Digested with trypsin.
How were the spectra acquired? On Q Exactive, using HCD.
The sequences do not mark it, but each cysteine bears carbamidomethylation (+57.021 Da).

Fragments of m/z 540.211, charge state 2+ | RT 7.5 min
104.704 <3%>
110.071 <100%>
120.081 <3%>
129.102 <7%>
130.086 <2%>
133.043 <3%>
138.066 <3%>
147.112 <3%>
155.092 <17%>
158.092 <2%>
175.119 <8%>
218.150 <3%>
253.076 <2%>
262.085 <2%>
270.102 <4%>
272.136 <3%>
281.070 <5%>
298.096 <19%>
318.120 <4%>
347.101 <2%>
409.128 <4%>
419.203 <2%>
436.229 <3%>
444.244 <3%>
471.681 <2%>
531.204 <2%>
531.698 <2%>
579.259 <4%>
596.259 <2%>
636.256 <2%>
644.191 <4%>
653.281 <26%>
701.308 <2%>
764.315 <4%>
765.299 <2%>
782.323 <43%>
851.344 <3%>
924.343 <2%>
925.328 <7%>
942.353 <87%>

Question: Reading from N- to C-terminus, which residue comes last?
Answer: Arginine, symbol R.

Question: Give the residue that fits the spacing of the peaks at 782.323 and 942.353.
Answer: Difference 160.030, in line with cysteine (C) with carbamidomethylation (residue mass 160.031).

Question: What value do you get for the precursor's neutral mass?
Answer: From (m/z − 1.00728) × 2 we get 1078.407 Da.

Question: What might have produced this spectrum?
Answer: HCEGCFNR, probability 0.99

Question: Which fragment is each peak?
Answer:
- 175.119: y1
- 436.229: y3
- 596.259: y4
- 653.281: y5
- 782.323: y6
- 942.353: y7
- 471.681: y7 2+
- 298.096: b2
- 644.191: b5
- 158.092: y1-NH3
- 272.136: y2-NH3
- 419.203: y3-NH3
- 636.256: y5-NH3
- 764.315: y6-H2O
- 765.299: y6-NH3
- 924.343: y7-H2O
- 925.328: y7-NH3
- 409.128: b3-H2O
- 270.102: a2
- 531.204: parent-H2O 2+
- 531.698: parent-NH3 2+
- 347.101: int(CEG)
- 110.071: Imm-H
- 120.081: Imm-F
- 133.043: Imm-C(cam)